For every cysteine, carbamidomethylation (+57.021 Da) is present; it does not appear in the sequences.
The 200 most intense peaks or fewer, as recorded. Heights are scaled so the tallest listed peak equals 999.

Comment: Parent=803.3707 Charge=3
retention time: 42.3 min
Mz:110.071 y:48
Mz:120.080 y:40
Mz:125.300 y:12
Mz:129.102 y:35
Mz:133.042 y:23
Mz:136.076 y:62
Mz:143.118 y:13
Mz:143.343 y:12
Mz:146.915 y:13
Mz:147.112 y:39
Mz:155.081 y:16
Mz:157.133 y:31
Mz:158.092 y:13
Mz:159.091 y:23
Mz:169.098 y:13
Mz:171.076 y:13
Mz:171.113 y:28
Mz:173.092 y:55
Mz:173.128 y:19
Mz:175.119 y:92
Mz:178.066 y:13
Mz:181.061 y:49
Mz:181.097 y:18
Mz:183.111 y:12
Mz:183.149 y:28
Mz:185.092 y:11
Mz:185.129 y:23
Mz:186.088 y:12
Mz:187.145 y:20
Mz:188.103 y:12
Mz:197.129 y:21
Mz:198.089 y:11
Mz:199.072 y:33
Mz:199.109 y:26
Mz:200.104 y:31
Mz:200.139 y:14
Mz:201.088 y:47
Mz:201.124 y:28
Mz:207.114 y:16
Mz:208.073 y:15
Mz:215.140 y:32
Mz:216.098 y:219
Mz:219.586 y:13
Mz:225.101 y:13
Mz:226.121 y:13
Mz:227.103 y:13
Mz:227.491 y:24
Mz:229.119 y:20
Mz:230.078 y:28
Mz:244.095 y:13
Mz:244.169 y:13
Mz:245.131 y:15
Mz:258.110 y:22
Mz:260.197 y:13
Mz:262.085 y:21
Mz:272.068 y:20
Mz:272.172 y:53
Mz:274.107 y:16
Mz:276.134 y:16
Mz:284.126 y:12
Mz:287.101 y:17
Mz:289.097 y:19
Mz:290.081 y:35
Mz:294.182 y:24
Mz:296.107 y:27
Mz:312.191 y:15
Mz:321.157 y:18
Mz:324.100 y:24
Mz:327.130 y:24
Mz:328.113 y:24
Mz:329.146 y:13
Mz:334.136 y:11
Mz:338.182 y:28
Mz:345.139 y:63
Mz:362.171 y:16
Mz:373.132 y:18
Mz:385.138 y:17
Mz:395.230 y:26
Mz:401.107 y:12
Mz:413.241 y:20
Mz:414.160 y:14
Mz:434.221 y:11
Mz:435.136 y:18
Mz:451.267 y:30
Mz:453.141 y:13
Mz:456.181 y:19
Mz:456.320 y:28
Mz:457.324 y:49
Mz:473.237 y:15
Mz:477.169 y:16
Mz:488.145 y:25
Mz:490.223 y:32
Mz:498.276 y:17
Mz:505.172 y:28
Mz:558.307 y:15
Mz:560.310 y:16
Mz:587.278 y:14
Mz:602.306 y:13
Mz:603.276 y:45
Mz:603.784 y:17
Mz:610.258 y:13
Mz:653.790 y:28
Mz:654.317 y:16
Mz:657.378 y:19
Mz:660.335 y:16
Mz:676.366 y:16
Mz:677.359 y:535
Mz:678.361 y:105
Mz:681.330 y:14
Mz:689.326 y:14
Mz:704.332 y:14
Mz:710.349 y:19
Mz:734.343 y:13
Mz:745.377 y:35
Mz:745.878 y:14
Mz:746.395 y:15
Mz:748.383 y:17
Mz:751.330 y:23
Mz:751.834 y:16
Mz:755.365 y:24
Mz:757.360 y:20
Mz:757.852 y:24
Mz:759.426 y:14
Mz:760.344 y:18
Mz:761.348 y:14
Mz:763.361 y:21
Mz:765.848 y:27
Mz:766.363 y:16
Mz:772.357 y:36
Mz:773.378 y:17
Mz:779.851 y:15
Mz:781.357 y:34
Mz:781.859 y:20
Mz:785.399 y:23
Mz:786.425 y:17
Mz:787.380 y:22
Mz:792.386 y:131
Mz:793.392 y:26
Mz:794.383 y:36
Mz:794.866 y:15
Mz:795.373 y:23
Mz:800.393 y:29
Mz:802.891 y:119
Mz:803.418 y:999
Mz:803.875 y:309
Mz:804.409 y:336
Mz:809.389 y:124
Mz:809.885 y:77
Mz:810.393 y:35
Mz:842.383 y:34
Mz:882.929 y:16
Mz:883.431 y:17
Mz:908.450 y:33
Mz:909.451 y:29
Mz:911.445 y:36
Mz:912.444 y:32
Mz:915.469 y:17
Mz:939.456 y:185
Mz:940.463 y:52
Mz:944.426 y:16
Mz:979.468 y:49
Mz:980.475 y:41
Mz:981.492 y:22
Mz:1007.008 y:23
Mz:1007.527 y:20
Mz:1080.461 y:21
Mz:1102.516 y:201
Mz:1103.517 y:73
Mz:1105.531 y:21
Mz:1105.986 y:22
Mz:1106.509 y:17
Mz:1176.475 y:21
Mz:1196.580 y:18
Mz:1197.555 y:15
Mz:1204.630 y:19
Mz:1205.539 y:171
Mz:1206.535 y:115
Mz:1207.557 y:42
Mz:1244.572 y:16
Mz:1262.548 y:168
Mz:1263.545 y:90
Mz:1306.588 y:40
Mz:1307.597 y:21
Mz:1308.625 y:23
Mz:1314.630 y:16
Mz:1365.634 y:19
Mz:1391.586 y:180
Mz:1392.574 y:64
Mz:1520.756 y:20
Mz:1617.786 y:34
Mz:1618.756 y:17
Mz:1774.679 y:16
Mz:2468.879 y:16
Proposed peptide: AEGDTLGFPTLTPEHSGTYVCR 90%
Mods: only the fixed ones | Formula: C104H158N28O36S | Monoisotopic mass: 2407.1114 Da | Precursor mass error: -8.8 ppm | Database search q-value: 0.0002 | Source protein: Nectin-4 (NECTIN4, Q5E9Z9)
Peak annotations: y1+ 175.119, y3+ 434.221, y6+ 755.365, y7+ 842.383, y8++ 490.223, y10+ 1205.539, y10++ 603.276, y11+ 1306.588, y11++ 653.790, y12++ 710.349, y14+ 1617.786, y14++ 809.389, y15++ 882.929, y16++ 911.445, b2+ 201.088, b3+ 258.110, b4+ 373.132, b6+ 587.278, y1-NH3+ 158.092, y14-H2O++ 800.393, b5-H2O+ 456.181, a2+ 173.092, a4+ 345.139, int(PTL-H2O) 294.182, int(PTL) 312.191, int(PTLT) 413.241, imm H 110.071, imm F 120.080, imm C(cam) 133.042, imm Y 136.076, y14++ 13C 809.885, y14++ 13C2 810.393, y15++ 13C 883.431, y10+ 13C 1206.535, y11+ 13C 1307.597

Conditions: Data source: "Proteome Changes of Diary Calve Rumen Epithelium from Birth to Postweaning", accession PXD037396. This one is from Bos taurus. Conditions of this sample: strain: Holstein; material: rumen epithelium. Protein digestion was performed with trypsin. Acquisition details: instrument Q Exactive HF, fragmentation HCD.